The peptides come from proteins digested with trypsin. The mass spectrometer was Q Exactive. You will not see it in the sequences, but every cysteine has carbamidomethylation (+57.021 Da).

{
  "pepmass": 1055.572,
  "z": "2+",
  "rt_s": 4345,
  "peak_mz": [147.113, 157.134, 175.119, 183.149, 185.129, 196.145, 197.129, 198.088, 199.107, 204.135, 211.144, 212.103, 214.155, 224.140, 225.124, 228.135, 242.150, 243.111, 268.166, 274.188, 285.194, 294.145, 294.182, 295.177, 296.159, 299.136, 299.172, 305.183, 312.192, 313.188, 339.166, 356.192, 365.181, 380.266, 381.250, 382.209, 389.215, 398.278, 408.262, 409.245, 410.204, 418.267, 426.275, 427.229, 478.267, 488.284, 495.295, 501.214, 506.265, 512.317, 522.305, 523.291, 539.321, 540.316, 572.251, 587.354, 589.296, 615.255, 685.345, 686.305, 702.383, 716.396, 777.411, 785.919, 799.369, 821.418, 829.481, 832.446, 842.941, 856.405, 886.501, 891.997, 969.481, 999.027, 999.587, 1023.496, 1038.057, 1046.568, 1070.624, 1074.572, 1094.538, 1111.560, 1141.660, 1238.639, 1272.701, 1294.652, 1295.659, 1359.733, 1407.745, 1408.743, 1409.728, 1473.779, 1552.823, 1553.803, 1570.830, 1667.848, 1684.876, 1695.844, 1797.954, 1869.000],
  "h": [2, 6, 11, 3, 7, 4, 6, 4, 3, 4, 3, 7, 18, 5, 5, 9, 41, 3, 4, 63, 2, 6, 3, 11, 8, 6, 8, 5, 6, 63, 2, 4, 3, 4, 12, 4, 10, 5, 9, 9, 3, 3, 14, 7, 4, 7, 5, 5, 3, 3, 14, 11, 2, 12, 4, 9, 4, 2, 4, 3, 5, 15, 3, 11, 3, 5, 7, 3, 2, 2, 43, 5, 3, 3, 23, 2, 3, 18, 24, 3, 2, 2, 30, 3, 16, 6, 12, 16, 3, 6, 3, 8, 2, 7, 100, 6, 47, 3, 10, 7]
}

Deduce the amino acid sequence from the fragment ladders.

The neutral mass is 2109.129 Da for the 2+ precursor at m/z 1055.572.

Starting from water plus a proton (19.018), the y series reads from the C-terminus:
y1 175.119: +156.101 = R
y2 274.188: +99.069 = V
y3 389.215: +115.027 = D
y4 488.284: +99.069 = V
y5 587.354: +99.070 = V
y6 716.396: +129.042 = E
y7 829.481: +113.085 = L/I
y8 886.501: +57.020 = G
y9 999.587: +113.086 = L/I
y10 1070.624: +71.037 = A
y11 1141.660: +71.036 = A
y12 1272.701: +131.041 = M
y13 1359.733: +87.032 = S
y14 1473.779: +114.046 = N
y15 1570.830: +97.051 = P
y16 1684.876: +114.046 = N
y17 1797.954: +113.078 = L/I
y18 1869.000: +71.046 = A
Gap from the last y ion to MH+: 241.14 = perhaps L/I + Q (order unknown)

b series read N-terminus first; origin at a proton (1.007):
b2 242.150: +241.143 = perhaps L/I + Q (order unknown)
b3 313.188: +71.038 = A
b4 426.275: +113.087 = L/I
b5 540.316: +114.041 = N
b? 969.481: +429.165 = a gap, left open
b? 1111.560: +142.079 = tentatively A + A

Result: [241.143]ALNPNSMAALGLEVVDVR, incomplete where a mass is shown. Mass does not tell L from I, so L stands for either.

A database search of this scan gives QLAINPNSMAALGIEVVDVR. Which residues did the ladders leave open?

241.143 = QL (calculated 241.143)
The peptide's calculated mass is 2109.125 Da.

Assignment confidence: firm
Marked peaks: y_15 = 1570.830, y_2 = 274.188, b_3 = 313.188, y_16 = 1684.876, y_8 = 886.501, b_2 = 242.150, y_11 = 1141.660, y_10 = 1070.624, y_9 = 999.587, parent-H2O 2+ = 1046.568, a_2 = 214.155, y_13 = 1359.733, y_12 = 1272.701, y_6 = 716.396, b_4 = 426.275, b_5-H2O = 522.305, b_5 = 540.316, b_5-NH3 = 523.291, y_15 2+ = 785.919, b_3-H2O = 295.177, y_1 = 175.119, y_17 = 1797.954, y_3 = 389.215, b_4-H2O = 408.262, y_5 = 587.354, int IN = 228.135, b_4-NH3 = 409.245, y_14 = 1473.779, b_3-NH3 = 296.159, int AIN = 299.172, y_15-NH3 = 1553.803, int NP = 212.103, y_7 = 829.481, y_18 = 1869.000, int LA = 185.129, y_4 = 488.284, int PNS = 299.136, int LA-CO = 157.134, y_16-NH3 = 1667.848, b_2-H2O = 224.140, a_4 = 398.278, b_8-NH3 = 821.418, int PNSMA = 501.214, b_2-NH3 = 225.124, int PNSMAA = 572.251, y_15-NH3 2+ = 777.411, a_5 = 512.317, b_9 = 969.481, b_10-NH3 = 1023.496, y_16 2+ = 842.941, y_15-H2O = 1552.823, b_11 = 1111.560, a_3 = 285.194, b_11-NH3 = 1094.538